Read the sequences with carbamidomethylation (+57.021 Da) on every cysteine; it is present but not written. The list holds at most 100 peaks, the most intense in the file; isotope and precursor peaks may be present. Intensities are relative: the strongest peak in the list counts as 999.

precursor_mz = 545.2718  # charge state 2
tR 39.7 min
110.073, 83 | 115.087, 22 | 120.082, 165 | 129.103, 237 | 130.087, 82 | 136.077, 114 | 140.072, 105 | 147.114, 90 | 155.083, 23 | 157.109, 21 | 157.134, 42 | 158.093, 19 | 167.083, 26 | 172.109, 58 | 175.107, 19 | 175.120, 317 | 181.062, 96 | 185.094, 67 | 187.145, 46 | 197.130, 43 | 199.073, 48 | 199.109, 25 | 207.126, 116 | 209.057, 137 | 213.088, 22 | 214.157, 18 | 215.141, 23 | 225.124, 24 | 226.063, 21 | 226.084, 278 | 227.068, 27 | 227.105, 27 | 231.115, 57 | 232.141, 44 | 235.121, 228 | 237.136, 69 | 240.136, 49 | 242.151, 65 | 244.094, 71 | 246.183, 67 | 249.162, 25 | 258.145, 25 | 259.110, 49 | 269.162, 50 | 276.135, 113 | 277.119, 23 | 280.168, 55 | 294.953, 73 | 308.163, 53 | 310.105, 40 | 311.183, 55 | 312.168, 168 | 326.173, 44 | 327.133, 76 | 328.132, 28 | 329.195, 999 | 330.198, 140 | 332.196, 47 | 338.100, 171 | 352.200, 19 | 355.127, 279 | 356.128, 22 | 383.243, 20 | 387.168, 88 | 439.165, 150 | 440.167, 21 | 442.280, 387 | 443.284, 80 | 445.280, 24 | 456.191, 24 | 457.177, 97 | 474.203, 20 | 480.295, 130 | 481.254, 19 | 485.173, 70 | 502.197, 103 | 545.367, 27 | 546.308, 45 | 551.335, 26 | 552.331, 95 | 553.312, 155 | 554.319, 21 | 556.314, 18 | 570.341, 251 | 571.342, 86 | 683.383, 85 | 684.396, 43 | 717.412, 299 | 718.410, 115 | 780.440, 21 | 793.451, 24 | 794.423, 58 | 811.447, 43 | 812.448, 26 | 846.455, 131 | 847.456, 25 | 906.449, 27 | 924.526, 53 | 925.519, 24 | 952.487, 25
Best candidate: ENEFQIPGR (confident, 99%)
Mods: none | Explained intensity: 53% | Cleavages seen: 7 of 8 | Taxon: Homo sapiens | Observed mass: 1088.529 Da | Order not fixed by the main ion series: E1-N2
Peak labels:
m/z 175.120: y1
m/z 232.141: y2
m/z 329.195: y3
m/z 442.280: y4
m/z 570.341: y5
m/z 717.412: y6
m/z 846.455: y7
m/z 244.094: b2
m/z 157.109: y1-H2O
m/z 158.093: y1-NH3
m/z 311.183: y3-H2O
m/z 312.168: y3-NH3
m/z 553.312: y5-NH3
m/z 226.084: b2-H2O
m/z 227.068: b2-NH3
m/z 355.127: b3-H2O
m/z 502.197: b4-H2O
m/z 155.083: internal PG
m/z 214.157: internal QI-CO
m/z 242.151: internal QI
m/z 259.110: internal EF-H2O
m/z 276.135: internal FQ
m/z 277.119: internal EF
m/z 120.082: imm. F
m/z 330.198: y3 iso1
m/z 356.128: b3-H2O iso1
m/z 443.284: y4 iso1
m/z 554.319: y5-NH3 iso1
m/z 571.342: y5 iso1
m/z 718.410: y6 iso1
m/z 847.456: y7 iso1

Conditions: Taxon: Homo sapiens. Frag. method: HCD.